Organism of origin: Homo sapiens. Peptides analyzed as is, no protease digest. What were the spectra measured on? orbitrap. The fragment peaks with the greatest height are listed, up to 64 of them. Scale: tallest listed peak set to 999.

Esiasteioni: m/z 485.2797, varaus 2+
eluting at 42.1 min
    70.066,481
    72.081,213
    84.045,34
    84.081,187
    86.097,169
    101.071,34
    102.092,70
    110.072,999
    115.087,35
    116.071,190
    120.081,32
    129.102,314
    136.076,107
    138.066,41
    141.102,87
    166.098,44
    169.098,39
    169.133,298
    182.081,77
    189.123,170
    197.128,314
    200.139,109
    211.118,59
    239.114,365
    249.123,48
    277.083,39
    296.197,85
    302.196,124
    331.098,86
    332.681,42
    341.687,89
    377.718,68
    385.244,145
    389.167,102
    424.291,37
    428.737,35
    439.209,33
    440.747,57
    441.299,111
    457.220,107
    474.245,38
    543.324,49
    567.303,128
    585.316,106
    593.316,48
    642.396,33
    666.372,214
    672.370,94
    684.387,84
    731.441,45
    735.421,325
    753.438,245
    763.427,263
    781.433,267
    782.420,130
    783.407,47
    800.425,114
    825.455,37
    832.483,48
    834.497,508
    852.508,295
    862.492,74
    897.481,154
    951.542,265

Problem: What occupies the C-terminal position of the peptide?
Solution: Residue: alanine (A).

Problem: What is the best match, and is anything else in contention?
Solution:
1. HTFAKPVVA [99%]

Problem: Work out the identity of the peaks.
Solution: [(110.072, "imm H"), (70.066, "imm P"), (239.114, "b2+"), (197.128, "int PV"), (169.133, "int PV-CO"), (781.433, "b7+"), (763.427, "b7-H2O+"), (753.438, "a7+"), (72.081, "imm V"), (84.081, "imm K-NH3"), (189.123, "y2+"), (385.244, "y4+"), (567.303, "b5-H2O+"), (200.139, "int AK"), (457.220, "b4+"), (585.316, "b5+"), (341.687, "b6++"), (296.197, "int PVV"), (862.492, "b8-H2O+"), (211.118, "a2+"), (832.483, "y8+"), (249.123, "int TF"), (731.441, "y7+"), (332.681, "b6-H2O++"), (424.291, "int KPVV"), (439.209, "b4-H2O+"), (120.081, "imm F")]

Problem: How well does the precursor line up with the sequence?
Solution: That is an error of +0.5 ppm, since the calculated m/z is 485.2795.

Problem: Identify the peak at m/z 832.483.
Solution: m/z: 832.483 | Ion: y8+ | Description: the last 8 residues (TFAKPVVA), charge 1+

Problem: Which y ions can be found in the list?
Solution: y2, y4, y7 and y8.

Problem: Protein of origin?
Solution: Melanophilin (MLPH, Q9BV36), residues 589 to 597.